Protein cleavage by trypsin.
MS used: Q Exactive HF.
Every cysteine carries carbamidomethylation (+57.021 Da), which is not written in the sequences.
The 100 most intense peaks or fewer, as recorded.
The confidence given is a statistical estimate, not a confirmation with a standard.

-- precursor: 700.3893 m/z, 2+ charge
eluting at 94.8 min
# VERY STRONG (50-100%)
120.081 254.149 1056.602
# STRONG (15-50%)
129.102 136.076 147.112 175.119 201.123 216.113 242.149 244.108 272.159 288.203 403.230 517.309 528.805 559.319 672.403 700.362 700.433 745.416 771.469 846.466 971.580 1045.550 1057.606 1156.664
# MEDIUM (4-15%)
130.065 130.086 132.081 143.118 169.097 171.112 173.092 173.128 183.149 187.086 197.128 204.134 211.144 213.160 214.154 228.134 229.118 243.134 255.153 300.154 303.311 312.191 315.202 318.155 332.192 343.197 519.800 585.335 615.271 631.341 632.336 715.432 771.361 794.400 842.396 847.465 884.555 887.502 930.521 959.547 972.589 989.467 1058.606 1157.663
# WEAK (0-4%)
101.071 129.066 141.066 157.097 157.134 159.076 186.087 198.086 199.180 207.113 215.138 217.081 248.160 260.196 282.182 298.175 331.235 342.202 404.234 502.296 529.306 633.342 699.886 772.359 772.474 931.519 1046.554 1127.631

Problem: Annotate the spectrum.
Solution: y1 +K at 147.112 | y2 +G at 204.134 | y4 +GA at 332.192 | y5 +A at 403.230 | y6 +V at 502.296 | y7 +G at 559.319 | y8 +I at 672.403 | y9 +V at 771.469 | y10 +I at 884.555 | y11 +S at 971.580 | y13 +GQ at 1156.664 | b2 +GW at 244.108 | y1-H2O at 129.102 | y1-NH3 at 130.086 | a2 at 216.113 | internal GAG at 186.087 | internal GVA at 228.134 | imm. Q at 101.071 | y5 M+1 at 404.234 | y9 M+1 at 772.474 | y11 M+1 at 972.589 | y13 M+1 at 1157.663

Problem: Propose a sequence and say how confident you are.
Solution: GWGQSIVIGVAGAGK (firm)
Probable second peptide in the scan: GALIDSQAAIEALK (2+), giving b2 at 129.066 | b3 at 242.149 | y2 at 260.196 | y3 at 331.235 | y7 at 715.432 | y9 at 930.521 | y10 at 1045.550